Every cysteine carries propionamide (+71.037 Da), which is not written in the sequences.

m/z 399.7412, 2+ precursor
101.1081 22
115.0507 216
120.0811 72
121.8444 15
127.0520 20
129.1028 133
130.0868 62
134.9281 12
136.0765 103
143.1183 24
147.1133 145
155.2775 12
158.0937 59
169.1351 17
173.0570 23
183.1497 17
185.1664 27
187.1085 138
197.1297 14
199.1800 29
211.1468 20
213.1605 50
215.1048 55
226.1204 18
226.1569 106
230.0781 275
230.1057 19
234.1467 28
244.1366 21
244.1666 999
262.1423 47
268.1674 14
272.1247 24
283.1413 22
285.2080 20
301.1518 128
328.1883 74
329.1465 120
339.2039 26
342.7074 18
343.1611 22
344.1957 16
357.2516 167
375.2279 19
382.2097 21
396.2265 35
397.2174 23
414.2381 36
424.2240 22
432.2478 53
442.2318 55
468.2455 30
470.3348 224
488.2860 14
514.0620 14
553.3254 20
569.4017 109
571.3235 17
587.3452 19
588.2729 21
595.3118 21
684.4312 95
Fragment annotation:
mz,ion
147.1133,y1
244.1666,y2
357.2516,y3
470.3348,y4
569.4017,y5
285.2080,y5++
684.4312,y6
115.0507,b2
230.0781,b3
329.1465,b4
442.2318,b5
129.1028,y1-H2O
130.0868,y1-NH3
226.1569,y2-H2O
424.2240,b5-H2O
301.1518,a4
414.2381,a5
173.0570,internal GD
183.1497,internal IP-CO
185.1664,internal VI-CO
187.1085,internal DV-CO
211.1468,internal IP
213.1605,internal VI
215.1048,internal DV
272.1247,internal GDV
328.1883,internal DVI
101.1081,imm. K
Best match: GGDVIIPK
Match probability: 99%
Alternatives: none found
Mods: none; Mass error: +3.9 ppm; Explained intensity: 78%; From protein: DUF370 domain-containing protein (SAMN02745219_00790, A0A1M6D1N4); Observed mass: 797.468 Da; Specificity: one end was not made by the enzyme

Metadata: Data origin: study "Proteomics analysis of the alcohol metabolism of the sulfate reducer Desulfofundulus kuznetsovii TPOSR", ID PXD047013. Organism: Desulfofundulus sp. TPOSR. The sample: strain: TPOSR (DSM 110707); genome: GCF_011393055.1; material: cells; treatment: lactate (20 mM) as electron donor; time: mid-exponential phase. The digestion used trypsin. Instrument used: Orbitrap Exploris 480. Fragmentation used: HCD.